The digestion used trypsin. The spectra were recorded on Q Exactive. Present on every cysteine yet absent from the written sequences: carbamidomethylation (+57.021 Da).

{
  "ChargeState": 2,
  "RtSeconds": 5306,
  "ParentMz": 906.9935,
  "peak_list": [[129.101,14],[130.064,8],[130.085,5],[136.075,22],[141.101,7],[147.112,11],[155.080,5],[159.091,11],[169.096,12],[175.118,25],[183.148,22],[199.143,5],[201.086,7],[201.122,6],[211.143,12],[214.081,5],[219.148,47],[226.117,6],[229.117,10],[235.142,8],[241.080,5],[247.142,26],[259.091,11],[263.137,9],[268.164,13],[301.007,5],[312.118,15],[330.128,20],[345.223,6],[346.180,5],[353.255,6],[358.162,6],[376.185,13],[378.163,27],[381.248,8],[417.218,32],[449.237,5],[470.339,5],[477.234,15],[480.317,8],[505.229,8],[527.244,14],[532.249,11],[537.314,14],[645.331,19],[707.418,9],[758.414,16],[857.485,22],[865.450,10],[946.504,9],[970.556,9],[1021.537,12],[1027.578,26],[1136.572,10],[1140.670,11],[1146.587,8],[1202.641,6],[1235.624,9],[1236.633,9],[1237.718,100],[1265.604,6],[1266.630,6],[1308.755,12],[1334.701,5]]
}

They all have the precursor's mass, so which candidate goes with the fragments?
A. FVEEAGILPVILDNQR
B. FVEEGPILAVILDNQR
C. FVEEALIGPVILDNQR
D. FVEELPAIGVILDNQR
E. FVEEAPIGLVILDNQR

FVEEAPIGLVILDNQR, choice E. Totals of matched b and y ions: 11 for A, 10 for B, 11 for C, 11 for D and 14 for E.

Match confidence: 99%
Marked peaks:
mz,ion
141.10,int. AP-CO
169.10,int. AP
175.12,y1
183.15,int. PI-CO
201.09,int. EA
201.12,int. VE-CO
211.14,int. PI
219.15,a2
229.12,int. VE
241.08,int. EE-H2O
247.14,b2
259.09,int. EE
268.16,int. PIG
312.12,int. EEA-H2O
330.13,int. EEA
358.16,int. VEE
376.19,b3
381.25,int. PIGL
417.22,y3
480.32,int. PIGLV
505.23,b4
532.25,y4
645.33,y5
758.41,y6
857.49,y7
970.56,y8
1027.58,y9
1140.67,y10
1237.72,y11
1308.76,y12
Another precursor seems to contribute: VYDVVVDGVSLVNNYR/2 at m/z 905.97, with b2 263.14, b3 378.16, b4 477.23, y7 865.45, y9 1021.54, y10 1136.57, y11 1235.62, y12 1334.70